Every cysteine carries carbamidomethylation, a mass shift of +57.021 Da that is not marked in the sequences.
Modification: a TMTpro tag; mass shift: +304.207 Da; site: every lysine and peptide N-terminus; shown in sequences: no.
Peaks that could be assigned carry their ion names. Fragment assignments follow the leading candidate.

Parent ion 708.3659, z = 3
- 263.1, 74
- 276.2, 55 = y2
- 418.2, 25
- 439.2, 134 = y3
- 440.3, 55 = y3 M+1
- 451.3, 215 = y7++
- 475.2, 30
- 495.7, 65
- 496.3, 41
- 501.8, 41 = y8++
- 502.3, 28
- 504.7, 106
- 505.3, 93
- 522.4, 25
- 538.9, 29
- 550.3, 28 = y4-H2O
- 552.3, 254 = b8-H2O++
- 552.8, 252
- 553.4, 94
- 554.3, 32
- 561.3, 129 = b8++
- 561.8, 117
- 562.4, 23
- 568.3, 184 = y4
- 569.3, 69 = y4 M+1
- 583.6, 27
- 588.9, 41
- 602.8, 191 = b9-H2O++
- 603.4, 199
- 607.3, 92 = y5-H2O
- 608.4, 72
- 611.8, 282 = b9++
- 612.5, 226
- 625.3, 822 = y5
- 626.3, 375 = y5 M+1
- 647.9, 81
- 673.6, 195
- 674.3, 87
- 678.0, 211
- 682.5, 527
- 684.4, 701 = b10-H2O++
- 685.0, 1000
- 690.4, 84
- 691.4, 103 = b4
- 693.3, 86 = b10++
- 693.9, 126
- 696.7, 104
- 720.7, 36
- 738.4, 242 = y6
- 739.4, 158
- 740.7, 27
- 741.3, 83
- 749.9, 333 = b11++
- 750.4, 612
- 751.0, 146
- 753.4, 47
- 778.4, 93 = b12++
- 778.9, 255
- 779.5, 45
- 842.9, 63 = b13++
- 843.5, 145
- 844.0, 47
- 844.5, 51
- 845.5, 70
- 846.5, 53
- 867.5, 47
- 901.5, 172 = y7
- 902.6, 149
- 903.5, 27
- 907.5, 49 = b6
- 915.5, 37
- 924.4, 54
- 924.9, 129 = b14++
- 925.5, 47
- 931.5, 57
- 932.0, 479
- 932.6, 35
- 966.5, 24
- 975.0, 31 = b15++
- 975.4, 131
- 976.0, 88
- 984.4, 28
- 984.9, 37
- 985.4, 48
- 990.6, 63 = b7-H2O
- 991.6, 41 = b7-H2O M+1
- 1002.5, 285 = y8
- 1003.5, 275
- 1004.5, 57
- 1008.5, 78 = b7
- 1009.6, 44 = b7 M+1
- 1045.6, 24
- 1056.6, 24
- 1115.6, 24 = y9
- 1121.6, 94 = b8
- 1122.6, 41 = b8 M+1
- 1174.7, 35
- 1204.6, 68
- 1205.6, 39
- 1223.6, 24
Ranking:
  IGESTDTITYLGEYTR | secure
Modifications: only the fixed ones
Calculated monoisotopic mass: 2122.0755 Da
Precursor error: +0.2 ppm
Backbone bonds with an ion: 11 of 15
Protein's organism: Streptomyces formicae
Measured neutral mass: 2122.076 Da
Order taken from the database: I1-S4, T5-D6

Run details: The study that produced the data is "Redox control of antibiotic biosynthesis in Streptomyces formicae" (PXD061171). The origin of the sample is Streptomyces formicae. The sample: material: whole-cell biomass; medium: SFM agar; time: 5 days growth. Digestion enzyme: trypsin. Fragment spectra were generated by CID and measured on Orbitrap Eclipse. Fragment tolerance: 0.5 m/z.